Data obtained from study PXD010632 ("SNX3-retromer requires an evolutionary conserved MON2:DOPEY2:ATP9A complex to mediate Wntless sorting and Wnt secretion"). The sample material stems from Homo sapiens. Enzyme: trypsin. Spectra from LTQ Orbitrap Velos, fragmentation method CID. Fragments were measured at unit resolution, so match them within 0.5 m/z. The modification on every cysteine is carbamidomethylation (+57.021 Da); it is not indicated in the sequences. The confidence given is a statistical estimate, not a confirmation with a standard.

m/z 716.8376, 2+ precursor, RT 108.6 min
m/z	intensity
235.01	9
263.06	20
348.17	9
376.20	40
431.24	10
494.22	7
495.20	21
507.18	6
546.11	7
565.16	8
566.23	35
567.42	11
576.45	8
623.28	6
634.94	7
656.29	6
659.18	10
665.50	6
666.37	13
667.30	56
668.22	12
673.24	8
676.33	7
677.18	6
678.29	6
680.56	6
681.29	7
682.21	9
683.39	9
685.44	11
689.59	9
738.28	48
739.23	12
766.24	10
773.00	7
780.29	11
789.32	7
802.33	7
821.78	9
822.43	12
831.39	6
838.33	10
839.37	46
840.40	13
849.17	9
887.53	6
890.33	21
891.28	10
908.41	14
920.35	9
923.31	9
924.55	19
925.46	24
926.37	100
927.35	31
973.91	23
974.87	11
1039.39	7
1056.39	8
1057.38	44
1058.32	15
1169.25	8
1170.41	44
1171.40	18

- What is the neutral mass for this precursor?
  Evaluating 2 × (m/z − 1.00728) gives 1431.661 Da.

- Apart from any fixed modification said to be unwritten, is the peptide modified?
  Yes. Modification(s): a heavy SILAC label on R12.

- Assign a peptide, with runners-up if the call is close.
  MMLMSTATAFYR(+10)
How sure: 99%
Competing matches: none in contention

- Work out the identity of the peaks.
  235.01 a2 | 263.06 b2 | 348.17 y2 | 376.20 b3 | 495.20 y3 | 507.18 b4 | 566.23 y4 | 567.42 y4 M+1 | 667.30 y5 | 668.22 y5 M+1 | 738.28 y6 | 739.23 y6 M+1 | 766.24 b7 | 822.43 y7-NH3 | 839.37 y7 | 840.40 y7 M+1 | 908.41 y8-H2O | 920.35 b9-H2O | 926.37 y8 | 927.35 y8 M+1 | 1039.39 y9-H2O | 1057.38 y9 | 1058.32 y9 M+1 | 1170.41 y10 | 1171.40 y10 M+1

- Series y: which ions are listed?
  y2, y3, y4, y5, y6, y7, y8, y9 and y10.

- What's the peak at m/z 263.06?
  m/z 263.06 is assigned as b2, that is, the first 2 residues (MM), charge 1+.